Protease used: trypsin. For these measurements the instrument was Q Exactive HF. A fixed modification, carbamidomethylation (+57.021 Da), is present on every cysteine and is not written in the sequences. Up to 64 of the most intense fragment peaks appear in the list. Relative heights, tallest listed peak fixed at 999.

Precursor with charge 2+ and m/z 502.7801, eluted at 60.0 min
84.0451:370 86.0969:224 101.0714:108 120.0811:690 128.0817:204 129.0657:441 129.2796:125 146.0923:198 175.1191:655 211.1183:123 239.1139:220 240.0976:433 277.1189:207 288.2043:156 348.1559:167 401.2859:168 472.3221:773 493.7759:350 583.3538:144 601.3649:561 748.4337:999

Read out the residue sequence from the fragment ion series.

The precursor is at m/z 502.7801, its charge is 2+, and its neutral mass is 1003.546 Da.

y series, read from the C-terminus, beginning at water plus a proton (19.018):
y1 175.1191: +156.1013 = R
y2 288.2043: +113.0852 = L/I
y3 401.2859: +113.0816 = L/I
y4 472.3221: +71.0362 = A
y5 601.3649: +129.0428 = E
y6 748.4337: +147.0688 = F
From the final y ion to the whole peptide (MH+): 256.12 = tentatively Q + Q

What the steps support is [256.12]FEALLR; they leave the rest open. L = Leu or Ile.

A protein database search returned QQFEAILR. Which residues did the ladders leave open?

The gap of 256.12 is QQ, calculated 256.117.
Its calculated mass is 1003.545 Da, and the precursor gives 1003.546.

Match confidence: 0.99
What each peak is:
  748.4337 y6
  472.3221 y4
  120.0811 F immonium
  175.1191 y1
  601.3649 y5
  240.0976 b2-NH3
  84.0451 E-H2O immonium
  493.7759 precursor-H2O^2+
  86.0969 L/I immonium
  239.1139 b2-H2O
  277.1189 int. FE
  401.2859 y3
  348.1559 int. FEA
  288.2043 y2
  583.3538 y5-H2O
  101.0714 a1